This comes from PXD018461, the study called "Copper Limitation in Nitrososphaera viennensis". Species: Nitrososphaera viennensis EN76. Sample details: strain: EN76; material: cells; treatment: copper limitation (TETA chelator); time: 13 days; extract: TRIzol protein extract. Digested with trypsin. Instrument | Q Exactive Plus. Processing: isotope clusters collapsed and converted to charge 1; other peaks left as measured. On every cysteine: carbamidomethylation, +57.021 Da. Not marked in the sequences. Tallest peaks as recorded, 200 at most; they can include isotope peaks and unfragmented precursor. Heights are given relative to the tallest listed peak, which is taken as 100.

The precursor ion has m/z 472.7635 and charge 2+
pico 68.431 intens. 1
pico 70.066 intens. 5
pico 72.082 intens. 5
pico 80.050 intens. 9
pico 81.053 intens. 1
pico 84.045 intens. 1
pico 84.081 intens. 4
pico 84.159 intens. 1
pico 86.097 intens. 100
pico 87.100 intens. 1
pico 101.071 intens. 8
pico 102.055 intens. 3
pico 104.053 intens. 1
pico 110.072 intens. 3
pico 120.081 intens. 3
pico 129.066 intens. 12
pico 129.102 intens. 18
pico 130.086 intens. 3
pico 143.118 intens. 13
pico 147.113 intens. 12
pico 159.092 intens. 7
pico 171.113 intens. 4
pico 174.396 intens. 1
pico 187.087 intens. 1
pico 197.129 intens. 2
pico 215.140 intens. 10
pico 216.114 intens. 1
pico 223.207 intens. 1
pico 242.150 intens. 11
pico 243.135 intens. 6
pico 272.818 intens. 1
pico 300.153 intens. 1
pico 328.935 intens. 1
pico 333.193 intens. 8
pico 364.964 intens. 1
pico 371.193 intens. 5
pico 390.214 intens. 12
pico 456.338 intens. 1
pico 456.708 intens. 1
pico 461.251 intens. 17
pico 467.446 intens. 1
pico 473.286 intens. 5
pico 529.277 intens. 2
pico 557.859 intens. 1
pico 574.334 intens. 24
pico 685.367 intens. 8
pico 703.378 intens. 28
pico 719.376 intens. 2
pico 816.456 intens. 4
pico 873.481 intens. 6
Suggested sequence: AGLELAGWK (very strong, 99%)
Elemental formula: C44H69N11O12
Calculated mass: 943.5127 Da
Error: -0.3 ppm
Intensity explained: 87%
Bond coverage: 8 of 8
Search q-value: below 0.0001
Protein match: NIF superfamily domain-containing protein (NVIE_013550, A0A060HJ93)
Protein positions: 12-20
Species: Nitrososphaera viennensis
Matched peaks:
y1 +K 147.113
y2 +W 333.193
y3 +G 390.214
y4 +A 461.251
y5 +L 574.334
y6 +E 703.378
y7 +L 816.456
y8 +G 873.481
b2 +AG 129.066
b3 +L 242.150
b4 +E 371.193
y1-H2O 129.102
y1-NH3 130.086
y6-H2O 685.367
a2 101.071
int GL-CO 143.118
int GL 171.113
int LE-CO 215.140
int LE 243.135
int GLE 300.153
imm E-H2O 84.045
imm K-NH3 84.081
imm L/I 86.097
imm E 102.055
imm W 159.092
imm L/I M+1 87.100